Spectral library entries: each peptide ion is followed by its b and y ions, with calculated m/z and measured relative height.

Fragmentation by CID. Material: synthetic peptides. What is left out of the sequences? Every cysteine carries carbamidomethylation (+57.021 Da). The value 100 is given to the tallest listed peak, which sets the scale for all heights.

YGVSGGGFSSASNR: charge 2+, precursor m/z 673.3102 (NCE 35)
221.09|15 "b2"
289.16|4 "y2"
320.16|10 "b3"
376.19|16 "y3"
407.19|9 "b4"
447.23|17 "y4"
464.21|7 "b5"
470.22|3 "y10++"
513.73|16 "y11++"
521.24|4 "b6"
534.26|29 "y5"
563.27|25 "y12++"
578.26|3 "b7"
591.78|7 "y13++"
621.30|65 "y6"
725.33|11 "b8"
768.36|24 "y7"
812.36|5 "b9"
825.38|32 "y8"
882.41|49 "y9"
899.39|3 "b10"
939.43|78 "y10"
970.43|4 "b11"
1026.46|100 "y11"
1057.46|2 "b12"
1125.53|3 "y12"
1171.50|2 "b13"
1182.55|2 "y13"

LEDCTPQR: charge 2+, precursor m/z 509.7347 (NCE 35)
175.12|2 "y1"
243.13|32 "b2"
358.16|3 "b3"
388.67|6 "y6++"
400.23|21 "y3"
453.19|9 "y7++"
501.28|25 "y4"
619.24|5 "b5"
661.31|5 "y5"
776.34|100 "y6"
844.35|4 "b7"
905.38|5 "y7"

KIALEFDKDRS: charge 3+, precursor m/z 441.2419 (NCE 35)
253.14|4 "y4++"
262.15|4 "y2"
310.65|2 "y5++"
377.18|5 "y3"
384.19|22 "y6++"
409.23|3 "b7++"
426.31|7 "b4"
448.71|3 "y7++"
505.27|10 "y4"
530.79|2 "b9++"
540.77|56 "y9++"
555.35|4 "b5"
597.31|100 "y10++"
620.30|3 "y5"
767.37|3 "y6"
817.45|2 "b7"
896.41|1 "y7"

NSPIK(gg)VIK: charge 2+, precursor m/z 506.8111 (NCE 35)
147.11|1 "y1"
202.08|13 "b2"
260.20|3 "y2"
299.14|1 "b3"
359.27|5 "y3"
406.27|100 "y6++"
412.22|2 "b4"
433.76|1 "b7++"
449.79|26 "y7++"
601.40|5 "y4"
654.36|2 "b5"
714.49|2 "y5"
753.43|3 "b6"
811.54|55 "y6"
866.51|8 "b7"

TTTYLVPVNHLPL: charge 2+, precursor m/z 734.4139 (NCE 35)
229.15|4 "y2"
479.30|2 "y4"
563.80|2 "b10++"
580.30|7 "b5"
582.84|1 "y10++"
593.34|3 "y5"
620.34|3 "b11++"
633.37|9 "y11++"
668.87|10 "b12++"
679.37|29 "b6"
692.41|2 "y6"
789.46|100 "y7"
875.49|1 "b8"
888.53|24 "y8"
989.53|1 "b9"
1001.61|9 "y9"
1126.59|1 "b10"
1164.68|4 "y10"
1239.67|17 "b11"
1265.73|1 "y11"

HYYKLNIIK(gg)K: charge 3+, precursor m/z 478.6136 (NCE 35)
147.11|3 "y1"
296.65|3 "b4++"
301.13|48 "b2"
308.21|2 "y4++"
353.19|17 "b5++"
365.23|3 "y5++"
389.25|33 "y2"
410.21|6 "b6++"
421.78|5 "y6++"
464.19|12 "b3"
466.75|38 "b7++"
485.82|13 "y7++"
502.33|87 "y3"
523.30|7 "b8++"
567.36|100 "y8++"
592.29|17 "b4"
615.42|42 "y4"
644.36|25 "b9++"
648.89|89 "y9++"
705.37|8 "b5"
729.46|31 "y5"
819.41|2 "b6"
842.55|17 "y6"
932.50|2 "b7"
970.64|4 "y7"
1045.58|3 "b8"

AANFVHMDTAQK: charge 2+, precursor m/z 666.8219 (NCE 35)
257.12|7 "b3"
275.17|2 "y2"
346.21|2 "y3"
404.19|13 "b4"
415.69|9 "y7++"
447.26|26 "y4"
465.23|3 "y8++"
503.26|9 "b5"
529.74|2 "b10++"
538.76|9 "y9++"
562.28|13 "y5"
593.77|1 "b11++"
595.78|33 "y10++"
631.30|10 "y11++"
640.32|17 "b6"
693.32|25 "y6"
771.36|10 "b7"
830.38|100 "y7"
886.39|29 "b8"
929.45|35 "y8"
987.44|5 "b9"
1058.47|9 "b10"
1076.52|10 "y9"
1186.53|15 "b11"
1190.56|2 "y10"

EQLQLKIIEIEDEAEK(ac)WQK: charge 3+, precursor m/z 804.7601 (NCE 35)
258.11|3 "b2"
275.17|3 "y2"
316.18|1 "y4++"
371.19|2 "b3"
427.26|2 "b7++"
461.25|36 "y3"
480.74|1 "y7++"
483.80|5 "b8++"
538.26|4 "y8++"
548.32|4 "b9++"
602.78|2 "y9++"
604.87|9 "b10++"
612.34|4 "b5"
631.36|28 "y4"
659.32|7 "y10++"
669.39|8 "b11++"
723.84|5 "y11++"
726.90|11 "b12++"
740.43|5 "b6"
760.40|34 "y5"
780.38|2 "y12++"
791.42|25 "b13++"
826.94|14 "b14++"
831.44|23 "y6"
836.93|5 "y13++"
853.51|3 "b7"
891.46|11 "b15++"
900.97|2 "y14++"
957.51|2 "y15++"
960.48|7 "y7"
966.60|5 "b8"
976.51|62 "b16++"
1021.54|3 "y16++"
1069.55|37 "b17++"
1075.51|19 "y8"
1078.09|20 "y17++"
1095.64|8 "b9"
1133.58|100 "b18++"
1204.55|6 "y9"
1208.72|8 "b10"
1337.77|3 "b11"
1581.84|1 "b13"
1781.92|2 "b15"

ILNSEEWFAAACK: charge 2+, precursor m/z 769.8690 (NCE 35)
227.18|5 "b2"
307.14|32 "y2"
341.22|13 "b3"
378.18|60 "y3"
427.20|6 "y7++"
428.25|8 "b4"
449.22|71 "y4"
491.73|1 "y8++"
520.25|79 "y5"
556.25|8 "y9++"
557.29|22 "b5"
599.76|4 "y10++"
656.78|55 "y11++"
667.32|86 "y6"
686.34|29 "b6"
713.33|31 "y12++"
853.40|82 "y7"
872.41|19 "b7"
982.45|100 "y8"
1019.48|24 "b8"
1090.52|34 "b9"
1111.49|39 "y9"
1161.56|34 "b10"
1198.52|37 "y10"
1232.59|19 "b11"
1312.56|73 "y11"
1392.63|11 "b12"
1425.65|2 "y12"

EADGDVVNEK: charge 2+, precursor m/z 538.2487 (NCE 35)
201.09|3 "b2"
276.16|13 "y2"
316.11|1 "b3"
373.14|7 "b4"
390.20|100 "y3"
438.21|17 "y8++"
473.73|3 "y9++"
488.16|3 "b5"
489.27|88 "y4"
587.23|3 "b6"
588.34|49 "y5"
686.30|6 "b7"
703.36|14 "y6"
760.38|14 "y7"
800.34|2 "b8"
875.41|17 "y8"
929.38|2 "b9"